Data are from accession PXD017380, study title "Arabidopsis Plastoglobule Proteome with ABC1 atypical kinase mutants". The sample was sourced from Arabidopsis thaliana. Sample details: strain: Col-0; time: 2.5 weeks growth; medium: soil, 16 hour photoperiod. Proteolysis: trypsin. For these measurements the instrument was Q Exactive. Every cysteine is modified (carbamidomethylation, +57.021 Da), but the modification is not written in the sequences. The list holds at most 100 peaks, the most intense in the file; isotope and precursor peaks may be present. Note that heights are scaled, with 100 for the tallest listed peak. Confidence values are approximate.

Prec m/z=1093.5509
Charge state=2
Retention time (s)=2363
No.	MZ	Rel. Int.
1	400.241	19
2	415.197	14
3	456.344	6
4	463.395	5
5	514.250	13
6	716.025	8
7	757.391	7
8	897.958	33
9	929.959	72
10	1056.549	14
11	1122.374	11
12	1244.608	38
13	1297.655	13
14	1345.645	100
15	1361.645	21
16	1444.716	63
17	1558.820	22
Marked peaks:
757.391,y7
1056.549,y10 +EVA
1244.608,y12 +GM
1345.645,y13 +T
1444.716,y14 +V
929.959,y18^2
897.958,y18-CH4SO^2
Best hit: EVVPGM(ox)IVTGMEVAEIDGAPR
Confidence: 90%
Also possible: none
Formula: C93H156N24O32S2; Calculated monoisotopic mass: 2185.0759 Da; Precursor mass error: +5.2 ppm; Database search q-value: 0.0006; Neutral mass: 2185.087 Da; Order not shown by the fragments: E1-V3, P4-I7, G10-M11, E12-A14, E15-R21